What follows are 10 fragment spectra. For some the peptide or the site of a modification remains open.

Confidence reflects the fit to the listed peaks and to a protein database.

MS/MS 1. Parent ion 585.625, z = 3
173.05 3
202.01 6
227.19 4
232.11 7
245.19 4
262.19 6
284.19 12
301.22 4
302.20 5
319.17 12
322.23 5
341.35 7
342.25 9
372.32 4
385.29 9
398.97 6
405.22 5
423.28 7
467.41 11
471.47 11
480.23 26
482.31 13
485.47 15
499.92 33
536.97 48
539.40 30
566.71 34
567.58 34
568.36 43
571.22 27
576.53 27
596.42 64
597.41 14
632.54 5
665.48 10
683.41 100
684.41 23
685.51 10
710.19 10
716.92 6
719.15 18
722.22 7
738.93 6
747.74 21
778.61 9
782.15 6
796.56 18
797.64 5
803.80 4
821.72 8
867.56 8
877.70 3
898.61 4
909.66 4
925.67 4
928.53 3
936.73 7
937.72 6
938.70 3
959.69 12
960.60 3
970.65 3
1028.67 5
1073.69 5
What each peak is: 683.41 -> y7; 596.42 -> y6; 536.97 -> b11^2; 539.40 -> y5; 480.23 -> b10^2; 684.41 -> y7 iso1; 747.74 -> b16^2; 796.56 -> y8; 719.15 -> b15^2; 597.41 -> y6 iso1; 482.31 -> y4; 959.69 -> b10; 319.17 -> y3; 471.47 -> b10-H2O^2; 710.19 -> b15-H2O^2; 665.48 -> y7-H2O; 342.25 -> y7^2; 867.56 -> y9; 398.97 -> y8^2; 262.19 -> y2; 797.64 -> y8 iso1; 301.22 -> y3-H2O; 960.60 -> b10 iso1
Peptide call: RISIGGGSC[Carbamidomethyl]AISGGYGSR 90%

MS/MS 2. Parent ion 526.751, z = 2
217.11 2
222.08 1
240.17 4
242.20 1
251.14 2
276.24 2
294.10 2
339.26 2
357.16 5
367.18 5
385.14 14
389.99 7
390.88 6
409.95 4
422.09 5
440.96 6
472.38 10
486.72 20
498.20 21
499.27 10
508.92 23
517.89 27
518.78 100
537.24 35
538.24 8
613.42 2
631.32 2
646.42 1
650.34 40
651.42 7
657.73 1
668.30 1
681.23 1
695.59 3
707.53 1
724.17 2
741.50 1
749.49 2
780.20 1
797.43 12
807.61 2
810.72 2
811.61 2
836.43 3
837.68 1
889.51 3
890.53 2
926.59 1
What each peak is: 650.34 -> y5; 537.24 -> y4; 517.89 -> precursor-H2O^2; 498.20 -> b5-H2O; 385.14 -> b4-H2O; 538.24 -> y4 iso1; 651.42 -> y5 iso1; 422.09 -> y3; 889.51 -> b8-NH3; 836.43 -> y7; 631.32 -> b6; 613.42 -> b6-H2O; 294.10 -> y2; 890.53 -> b8-NH3 iso1
Peptide call: ESSVIDQM[Oxidation]K 90%

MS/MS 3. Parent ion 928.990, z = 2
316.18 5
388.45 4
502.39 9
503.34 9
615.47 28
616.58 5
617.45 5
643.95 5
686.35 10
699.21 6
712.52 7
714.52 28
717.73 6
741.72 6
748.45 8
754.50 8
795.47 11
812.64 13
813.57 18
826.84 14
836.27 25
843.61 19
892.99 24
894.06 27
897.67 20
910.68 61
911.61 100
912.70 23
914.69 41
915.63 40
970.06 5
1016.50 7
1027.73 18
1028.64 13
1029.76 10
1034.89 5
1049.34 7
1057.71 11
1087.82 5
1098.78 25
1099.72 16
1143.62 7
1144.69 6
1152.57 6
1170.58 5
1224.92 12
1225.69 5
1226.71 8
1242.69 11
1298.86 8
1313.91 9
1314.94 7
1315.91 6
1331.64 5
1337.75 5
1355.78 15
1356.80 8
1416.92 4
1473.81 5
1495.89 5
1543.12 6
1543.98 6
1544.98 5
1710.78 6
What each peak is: none made
Peptide call: no confident match

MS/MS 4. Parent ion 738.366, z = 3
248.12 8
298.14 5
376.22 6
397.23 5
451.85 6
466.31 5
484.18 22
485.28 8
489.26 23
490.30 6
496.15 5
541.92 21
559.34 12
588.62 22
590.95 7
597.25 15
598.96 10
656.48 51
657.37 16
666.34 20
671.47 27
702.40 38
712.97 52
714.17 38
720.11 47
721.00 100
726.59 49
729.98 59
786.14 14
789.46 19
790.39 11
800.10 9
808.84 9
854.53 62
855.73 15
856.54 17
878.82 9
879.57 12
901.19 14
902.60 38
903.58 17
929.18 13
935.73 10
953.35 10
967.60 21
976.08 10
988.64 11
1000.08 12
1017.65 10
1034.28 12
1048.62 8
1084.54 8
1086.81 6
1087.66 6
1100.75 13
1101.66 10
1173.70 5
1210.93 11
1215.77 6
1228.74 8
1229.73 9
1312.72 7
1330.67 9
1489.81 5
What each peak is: none made
Peptide call: unassigned

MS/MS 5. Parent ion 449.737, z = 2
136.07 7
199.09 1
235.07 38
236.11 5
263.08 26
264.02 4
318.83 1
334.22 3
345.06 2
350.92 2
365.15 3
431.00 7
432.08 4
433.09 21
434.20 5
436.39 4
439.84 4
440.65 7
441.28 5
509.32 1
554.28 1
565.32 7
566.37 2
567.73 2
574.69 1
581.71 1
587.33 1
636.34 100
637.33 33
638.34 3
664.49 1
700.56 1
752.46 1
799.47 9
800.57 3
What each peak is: 636.34 -> y6; 235.07 -> a2; 637.33 -> y6 iso1; 263.08 -> b2; 799.47 -> y7; 565.32 -> y5; 136.07 -> imm(Y); 436.39 -> y4; 800.57 -> y7 iso1; 334.22 -> b3; 365.15 -> y3; 566.37 -> y5 iso1
Peptide call: VYAEAFAK 90%

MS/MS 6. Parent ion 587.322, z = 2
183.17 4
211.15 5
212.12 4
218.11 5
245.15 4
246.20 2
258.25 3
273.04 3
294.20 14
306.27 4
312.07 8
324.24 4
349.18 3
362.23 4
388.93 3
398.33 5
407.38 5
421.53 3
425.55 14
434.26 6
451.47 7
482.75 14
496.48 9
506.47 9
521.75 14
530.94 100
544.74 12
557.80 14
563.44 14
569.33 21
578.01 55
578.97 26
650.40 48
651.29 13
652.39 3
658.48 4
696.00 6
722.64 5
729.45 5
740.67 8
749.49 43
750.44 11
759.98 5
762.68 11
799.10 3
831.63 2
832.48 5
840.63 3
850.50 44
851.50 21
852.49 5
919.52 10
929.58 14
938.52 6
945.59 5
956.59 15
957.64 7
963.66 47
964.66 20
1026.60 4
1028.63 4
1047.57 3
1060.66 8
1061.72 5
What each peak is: 530.94 -> y10^2; 578.01 -> precursor-H2O^2; 650.40 -> y6; 963.66 -> y9; 850.50 -> y8; 749.49 -> y7; 851.50 -> y8 iso1; 964.66 -> y9 iso1; 956.59 -> b9; 563.44 -> y5; 425.55 -> b4 or y8^2; 651.29 -> y6 iso1; 750.44 -> y7 iso1; 496.48 -> a5; 506.47 -> b5-H2O; 1060.66 -> y10; 740.67 -> b7; 957.64 -> b9 iso1; 938.52 -> b9-H2O; 434.26 -> y4; 211.15 -> b2; 218.11 -> y2; 945.59 -> y9-H2O; 722.64 -> b7-H2O; 832.48 -> y8-H2O; 1061.72 -> y10 iso1; 407.38 -> b4-H2O; 324.24 -> b3; 183.17 -> a2; 306.27 -> b3-H2O
Peptide call: LPLTVSESEAK 99%

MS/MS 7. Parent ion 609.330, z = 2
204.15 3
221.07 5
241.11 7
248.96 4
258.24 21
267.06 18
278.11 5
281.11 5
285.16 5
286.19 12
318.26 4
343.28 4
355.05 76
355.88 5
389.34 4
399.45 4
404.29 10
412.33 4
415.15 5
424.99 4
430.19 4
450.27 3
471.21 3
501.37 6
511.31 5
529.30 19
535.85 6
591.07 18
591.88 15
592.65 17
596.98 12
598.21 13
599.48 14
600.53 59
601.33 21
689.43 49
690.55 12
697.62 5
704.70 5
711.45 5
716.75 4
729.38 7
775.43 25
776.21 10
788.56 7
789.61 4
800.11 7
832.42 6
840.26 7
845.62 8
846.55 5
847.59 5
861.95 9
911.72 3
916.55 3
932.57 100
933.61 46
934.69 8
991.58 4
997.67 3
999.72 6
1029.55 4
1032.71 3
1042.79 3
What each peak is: 932.57 -> y10; 600.53 -> precursor-H2O^2; 689.43 -> y7; 933.61 -> y10 iso1; 258.24 -> a2; 529.30 -> b5; 690.55 -> y7 iso1; 286.19 -> b2; 404.29 -> y4; 845.62 -> y9; 788.56 -> y8; 501.37 -> a5; 511.31 -> b5-H2O; 846.55 -> y9 iso1; 430.19 -> b4; 412.33 -> b4-H2O; 789.61 -> y8 iso1; 204.15 -> y2
Peptide call: WVSGVGVESIGK 75%; another sequence or form 25%

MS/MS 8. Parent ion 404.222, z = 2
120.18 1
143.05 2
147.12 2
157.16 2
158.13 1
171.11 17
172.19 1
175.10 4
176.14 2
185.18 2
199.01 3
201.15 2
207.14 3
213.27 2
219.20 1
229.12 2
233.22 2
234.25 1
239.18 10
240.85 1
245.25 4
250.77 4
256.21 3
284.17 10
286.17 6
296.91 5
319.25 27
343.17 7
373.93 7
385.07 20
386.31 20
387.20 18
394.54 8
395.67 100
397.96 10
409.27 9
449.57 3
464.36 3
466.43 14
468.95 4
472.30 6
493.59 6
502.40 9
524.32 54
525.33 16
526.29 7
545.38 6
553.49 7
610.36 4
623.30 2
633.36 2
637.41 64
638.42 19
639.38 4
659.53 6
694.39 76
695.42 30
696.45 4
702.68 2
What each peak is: 395.67 -> precursor-H2O^2; 694.39 -> y6; 637.41 -> y5; 524.32 -> y4; 695.42 -> y6 iso1; 319.25 -> y5^2; 638.42 -> y5 iso1; 171.11 -> b2; 525.33 -> y4 iso1; 284.17 -> b3; 409.27 -> y3; 175.10 -> y1; 256.21 -> a3; 157.16 -> y1-H2O; 633.36 -> b6
Peptide call: IGLDSFR 75%; another sequence or form 25%

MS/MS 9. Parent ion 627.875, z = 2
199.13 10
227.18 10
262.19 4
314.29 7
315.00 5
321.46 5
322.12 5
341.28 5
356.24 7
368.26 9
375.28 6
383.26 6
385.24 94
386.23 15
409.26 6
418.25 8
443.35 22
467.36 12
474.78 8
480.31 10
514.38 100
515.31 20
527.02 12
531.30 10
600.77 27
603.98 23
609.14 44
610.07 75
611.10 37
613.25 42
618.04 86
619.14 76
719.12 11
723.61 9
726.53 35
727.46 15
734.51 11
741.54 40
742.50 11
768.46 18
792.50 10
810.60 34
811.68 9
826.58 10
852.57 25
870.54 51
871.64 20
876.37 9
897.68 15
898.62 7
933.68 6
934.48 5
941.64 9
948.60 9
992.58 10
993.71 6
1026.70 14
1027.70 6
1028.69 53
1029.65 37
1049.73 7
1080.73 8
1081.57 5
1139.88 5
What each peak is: 514.38 -> y4; 385.24 -> y3; 1028.69 -> y9; 870.54 -> b8; 741.54 -> b7; 1029.65 -> y9 iso1; 726.53 -> y6; 852.57 -> b8-H2O; 871.64 -> b8 iso1; 515.31 -> y4 iso1; 727.46 -> y6 iso1; 386.23 -> y3 iso1; 742.50 -> b7 iso1; 199.13 -> a2; 227.18 -> b2; 723.61 -> b7-H2O; 368.26 -> y3-NH3; 941.64 -> y8; 1080.73 -> b10; 314.29 -> b3; 383.26 -> b4-H2O; 1081.57 -> b10 iso1
Peptide call: LLSSQVLEPLR 80%; another sequence or form 20%

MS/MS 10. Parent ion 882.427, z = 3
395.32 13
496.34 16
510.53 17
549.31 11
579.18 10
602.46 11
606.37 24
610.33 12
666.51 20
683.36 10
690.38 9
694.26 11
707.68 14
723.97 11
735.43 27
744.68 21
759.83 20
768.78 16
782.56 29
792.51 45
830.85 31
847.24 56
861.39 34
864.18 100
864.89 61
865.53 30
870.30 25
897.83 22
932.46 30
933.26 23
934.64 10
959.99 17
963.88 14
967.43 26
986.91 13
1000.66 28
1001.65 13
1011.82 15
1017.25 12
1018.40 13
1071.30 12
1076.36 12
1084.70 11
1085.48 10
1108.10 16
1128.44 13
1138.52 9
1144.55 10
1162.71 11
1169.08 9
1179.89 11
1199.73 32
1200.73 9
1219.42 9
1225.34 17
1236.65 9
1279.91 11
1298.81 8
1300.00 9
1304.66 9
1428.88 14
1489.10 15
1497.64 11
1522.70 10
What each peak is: 792.51 -> y8; 1199.73 -> b13 or b26^2; 932.46 -> y20^2; 782.56 -> b8; 1000.66 -> b10; 735.43 -> y7; 606.37 -> y6; 759.83 -> y16^2; 1011.82 -> b22-H2O^2; 1428.88 -> y15-H2O; 1001.65 -> b10 iso1; 549.31 -> y5; 1162.71 -> y12; 723.97 -> y15^2; 683.36 -> b7; 1300.00 -> b14 iso1; 1298.81 -> b14
Peptide call: GVNPDEAVAFGAAVQGGILSGEGGDETK 99%

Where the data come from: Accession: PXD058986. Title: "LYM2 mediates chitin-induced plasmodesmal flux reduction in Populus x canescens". Sample from Populus tremula x Populus alba. Digested with trypsin. For these measurements the instrument was LTQ Orbitrap Velos. The fragment scans are low resolution (about ±0.5 m/z).